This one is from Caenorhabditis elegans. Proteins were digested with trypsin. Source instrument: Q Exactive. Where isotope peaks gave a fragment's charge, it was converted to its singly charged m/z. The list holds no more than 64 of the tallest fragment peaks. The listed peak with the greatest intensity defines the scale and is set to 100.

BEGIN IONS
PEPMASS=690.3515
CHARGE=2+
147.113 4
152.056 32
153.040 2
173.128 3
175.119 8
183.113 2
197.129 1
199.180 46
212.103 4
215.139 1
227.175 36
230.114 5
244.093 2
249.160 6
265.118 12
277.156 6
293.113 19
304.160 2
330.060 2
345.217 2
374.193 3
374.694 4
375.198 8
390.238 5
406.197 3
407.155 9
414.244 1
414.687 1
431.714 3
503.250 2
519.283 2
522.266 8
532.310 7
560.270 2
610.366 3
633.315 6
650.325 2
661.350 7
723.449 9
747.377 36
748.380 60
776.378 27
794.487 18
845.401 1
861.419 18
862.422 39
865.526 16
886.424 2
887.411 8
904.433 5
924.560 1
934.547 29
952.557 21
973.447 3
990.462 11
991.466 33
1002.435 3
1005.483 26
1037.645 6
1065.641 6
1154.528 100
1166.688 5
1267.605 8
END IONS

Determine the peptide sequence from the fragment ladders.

Precursor: m/z 690.3515; charge: 2+; neutral mass: 1378.688 Da.

y series, read from the C-terminus, beginning at water plus a proton (19.018):
y1 175.119: +156.101 = R
y2 304.160: +129.041 = E
y3 375.198: +71.038 = A
y4 522.266: +147.068 = F
y5 650.325: +128.059 = Q
y6 747.377: +97.052 = P
y7 861.419: +114.042 = N
y8 990.462: +129.043 = E
Gap from the last y ion to MH+: 389.23 = an unresolved gap

b series (read from the N-terminus; start 1.007, a proton):
b2 227.175: +226.168 = maybe L/I + L/I
b3 390.238: +163.063 = Y
b4 519.283: +129.045 = E

Combined: [226.168]YENPQFAER. These steps give only the mass of each gap.

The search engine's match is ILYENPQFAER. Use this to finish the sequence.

226.168: IL, 226.168 by calculation
The whole peptide comes to 1378.688 Da, against 1378.688 measured.

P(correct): 99%
Annotated peaks: 175.12 is y1; 199.18 is a2; 227.18 is b2; 304.16 is y2; 374.19 is y6++; 375.20 is y3; 390.24 is b3; 406.20 is int. LYE; 407.16 is int. YEN; 519.28 is b4; 522.27 is y4; 650.33 is y5; 747.38 is y6; 861.42 is y7; 990.46 is y8